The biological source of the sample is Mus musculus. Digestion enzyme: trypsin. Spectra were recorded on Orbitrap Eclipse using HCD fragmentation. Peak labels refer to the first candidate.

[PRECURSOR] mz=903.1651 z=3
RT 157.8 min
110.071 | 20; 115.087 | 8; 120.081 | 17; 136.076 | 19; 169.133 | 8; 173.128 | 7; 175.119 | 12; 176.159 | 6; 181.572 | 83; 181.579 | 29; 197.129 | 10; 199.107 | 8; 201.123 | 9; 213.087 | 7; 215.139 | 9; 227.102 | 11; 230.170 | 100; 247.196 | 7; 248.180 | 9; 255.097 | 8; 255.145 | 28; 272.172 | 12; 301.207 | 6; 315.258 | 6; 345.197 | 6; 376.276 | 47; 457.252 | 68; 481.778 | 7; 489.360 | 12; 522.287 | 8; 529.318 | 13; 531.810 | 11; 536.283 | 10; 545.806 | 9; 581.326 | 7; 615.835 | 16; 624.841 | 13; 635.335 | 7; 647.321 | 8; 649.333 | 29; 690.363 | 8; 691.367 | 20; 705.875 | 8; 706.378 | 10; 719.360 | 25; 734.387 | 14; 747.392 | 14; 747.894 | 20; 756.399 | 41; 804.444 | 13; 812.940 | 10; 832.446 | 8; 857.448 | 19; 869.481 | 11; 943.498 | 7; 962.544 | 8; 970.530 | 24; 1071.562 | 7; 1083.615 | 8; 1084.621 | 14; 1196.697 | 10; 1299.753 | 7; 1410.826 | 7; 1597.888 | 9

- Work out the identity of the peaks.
  y1 +R (175.12) | y2 +P (272.17) | y5 +GGA (457.25) | y8 +ALD (756.40) | y9 +T (857.45) | y10 +L (970.53) | y11 +I (1083.62) | y12 +L (1196.70) | y14 +LT (1410.83) | b1 +(tmt)-A (301.21) | b3 +LD (529.32) | b6 +REE (943.50) | b7 +Q (1071.56) | b7++ (536.28) | b9++ +PE (649.33) | b10++ +L (705.88) | b12++ +TL (812.94) | b13++ +I (869.48) | y2-NH3 (255.15) | b11-H2O++ (747.39) | intact tag (230.17) | b10++ isotope (706.38) | b11-H2O++ isotope (747.89)

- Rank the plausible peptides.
  (tmt)-ALDREEQPELTLILTALDGGAPR 99%

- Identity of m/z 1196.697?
  m/z 1196.697: y12, the last 12 residues (LILTALDGGAPR), charge 1+.